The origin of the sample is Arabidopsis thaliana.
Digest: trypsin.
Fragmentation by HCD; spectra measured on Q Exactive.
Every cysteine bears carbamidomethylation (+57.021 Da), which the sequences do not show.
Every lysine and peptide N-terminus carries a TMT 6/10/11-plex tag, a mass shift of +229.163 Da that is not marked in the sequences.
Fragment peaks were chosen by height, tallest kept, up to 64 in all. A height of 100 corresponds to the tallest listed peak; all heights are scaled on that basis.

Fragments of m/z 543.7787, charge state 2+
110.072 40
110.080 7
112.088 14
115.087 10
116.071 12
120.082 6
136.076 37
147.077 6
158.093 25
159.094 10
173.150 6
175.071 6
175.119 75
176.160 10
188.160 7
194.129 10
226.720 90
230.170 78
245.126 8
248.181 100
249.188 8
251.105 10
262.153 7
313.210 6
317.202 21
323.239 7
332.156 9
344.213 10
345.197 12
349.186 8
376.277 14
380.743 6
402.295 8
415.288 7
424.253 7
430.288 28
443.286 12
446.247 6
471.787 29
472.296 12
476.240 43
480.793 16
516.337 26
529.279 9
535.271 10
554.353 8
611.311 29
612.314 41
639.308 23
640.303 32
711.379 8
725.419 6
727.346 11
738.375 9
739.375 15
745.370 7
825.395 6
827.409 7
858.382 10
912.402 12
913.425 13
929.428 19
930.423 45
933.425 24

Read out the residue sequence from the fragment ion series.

The uncharged mass of the precursor at m/z 543.7787 (2+) is 1085.543 Da.

Start at 19.018 (water plus a proton) and follow the y series from the C-terminus:
y1 175.119: +156.101 = R
y2 262.153: +87.034 = S
y3 349.186: +87.033 = S
y5 611.311: +262.125 = a gap that may be V + Y (this step gives no order)
Taking the last y ion from MH+ leaves 475.24 = a gap that may be D + M, after taking off the terminal +229.16 (this step gives no order)

b fragments, read from the N-terminus, starting with one proton (1.007):
b2 476.240: +475.233 = a gap that may be D + M, after taking off the terminal +229.16 (this step gives no order)
b3 639.308: +163.068 = Y
b4 738.375: +99.067 = V
b5 825.395: +87.020 = S
Delta mass, final b ion to full peptide (MH+ minus water): 243.14 = a gap that may be R + S (this step gives no order)

From these steps alone: {475.233}YVSSR.

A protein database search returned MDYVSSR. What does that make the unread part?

475.233: [+229.1629]-MD, 475.230 by calculation
The peptide's calculated mass is 1085.538 Da.

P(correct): 99%
Explained peaks:
whole tag: 230.17
y1: 175.12
b2: 476.24
immonium Y: 136.08
y5: 611.31
y1-NH3: 158.09
b3: 639.31
immonium R-NH3: 112.09
precursor-NH3++: 535.27
y3-NH3: 332.16
b4: 738.38
y2-NH3: 245.13
y3: 349.19
y2: 262.15
b5: 825.40